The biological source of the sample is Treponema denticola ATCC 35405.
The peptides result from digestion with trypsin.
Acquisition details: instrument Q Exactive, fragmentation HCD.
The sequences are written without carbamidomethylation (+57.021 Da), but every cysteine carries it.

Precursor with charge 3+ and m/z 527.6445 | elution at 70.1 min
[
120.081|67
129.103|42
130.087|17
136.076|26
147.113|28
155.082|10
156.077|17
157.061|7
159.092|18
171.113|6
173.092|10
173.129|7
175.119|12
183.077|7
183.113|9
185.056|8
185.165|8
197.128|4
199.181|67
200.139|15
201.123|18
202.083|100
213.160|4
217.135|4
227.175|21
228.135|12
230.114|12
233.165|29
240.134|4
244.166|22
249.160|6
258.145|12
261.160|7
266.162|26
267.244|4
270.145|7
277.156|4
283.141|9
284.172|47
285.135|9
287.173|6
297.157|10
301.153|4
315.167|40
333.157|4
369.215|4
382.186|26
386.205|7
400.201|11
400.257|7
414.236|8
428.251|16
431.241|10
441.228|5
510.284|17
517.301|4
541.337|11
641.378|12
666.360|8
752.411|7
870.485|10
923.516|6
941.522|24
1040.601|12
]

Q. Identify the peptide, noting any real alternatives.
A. ILSNIVATQIPFHK (99%)

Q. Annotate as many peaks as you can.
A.
| m/z | ion |
|---|---|
| 147.113 | y1 |
| 284.172 | y2 |
| 431.241 | y3 |
| 641.378 | y5 |
| 870.485 | y7 |
| 941.522 | y8 |
| 227.175 | b2 |
| 428.251 | b4 |
| 541.337 | b5 |
| 129.103 | y1-H2O |
| 130.087 | y1-NH3 |
| 266.162 | y2-H2O |
| 510.284 | y4-H2O |
| 752.411 | y6-NH3 |
| 923.516 | b9-NH3 |
| 199.181 | a2 |
| 400.257 | a4 |
| 283.141 | int. ATQ-H2O |
| 297.157 | int. LSN-H2O |
| 301.153 | int. ATQ |
| 315.167 | int. LSN |
| 382.186 | int. PFH |
| 414.236 | int. SNIV |
| 120.081 | imm F |

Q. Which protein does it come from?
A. tRNA N6-adenosine threonylcarbamoyltransferase (tsaD, Q73JV7), residues 24 to 37.

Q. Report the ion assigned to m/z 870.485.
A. Ion y7 is the peak at m/z 870.485: the last 7 residues (TQIPFHK), charge 1+.